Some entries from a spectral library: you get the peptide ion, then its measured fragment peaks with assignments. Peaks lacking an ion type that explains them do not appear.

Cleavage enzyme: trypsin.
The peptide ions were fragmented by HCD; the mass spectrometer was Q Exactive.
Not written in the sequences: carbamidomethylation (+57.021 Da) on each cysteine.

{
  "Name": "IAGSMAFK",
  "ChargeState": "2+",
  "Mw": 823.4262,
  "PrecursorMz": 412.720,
  "productMz": [84.081, 86.097, 120.081, 129.102, 130.086, 147.112, 157.133, 185.128, 294.179, 347.134, 365.218, 496.258, 583.287, 640.310, 711.347],
  "abundance": [2, 100, 9, 3, 2, 6, 25, 12, 8, 4, 3, 1, 2, 22, 21],
  "label": ["immonium K-NH3", "immonium L/I", "immonium F", "y1-H2O", "y1-NH3", "y1", "a2", "b2", "y2", "internal AGSM", "y3", "y4", "y5", "y6", "y7"]
}
Reliability: 0.99

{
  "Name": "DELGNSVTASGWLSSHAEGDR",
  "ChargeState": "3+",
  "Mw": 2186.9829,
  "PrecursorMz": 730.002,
  "productMz": [171.112, 173.128, 175.119, 183.112, 201.123, 217.081, 245.076, 347.166, 547.245, 607.778, 684.304, 686.814, 737.336, 771.333, 786.870, 830.386, 858.366, 906.916, 907.405, 915.918, 971.450, 1214.544, 1301.577, 1372.621, 1473.668],
  "abundance": [9, 11, 32, 9, 28, 49, 100, 12, 16, 12, 19, 29, 89, 18, 34, 31, 41, 9, 18, 57, 34, 18, 23, 14, 16],
  "label": ["internal LG", "internal VT-CO", "y1", "internal VT-H2O", "internal VT", "a2", "b2", "y3", "y5", "y11^2", "y6", "y13^2", "y14^2", "y7", "y15^2", "y16^2", "y8", "y18-H2O^2", "y18-NH3^2", "y18^2", "y9", "y11", "y12", "y13", "y14"]
}
Reliability: 0.99

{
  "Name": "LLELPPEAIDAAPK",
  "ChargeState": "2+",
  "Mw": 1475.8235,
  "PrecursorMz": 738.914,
  "productMz": [102.055, 129.102, 147.112, 199.180, 227.174, 244.164, 356.217, 386.240, 441.303, 456.245, 469.302, 504.770, 623.302, 911.483, 1008.531, 1121.616, 1250.659],
  "abundance": [5, 13, 7, 43, 56, 11, 71, 6, 7, 7, 8, 71, 9, 17, 100, 7, 7],
  "label": ["immonium E", "y1-H2O", "y1", "a2", "b2", "y2", "b3", "y4", "a4", "y9^2", "b4", "y10^2", "internal PPEAID", "y9", "y10", "y11", "y12"]
}
Reliability: 0.90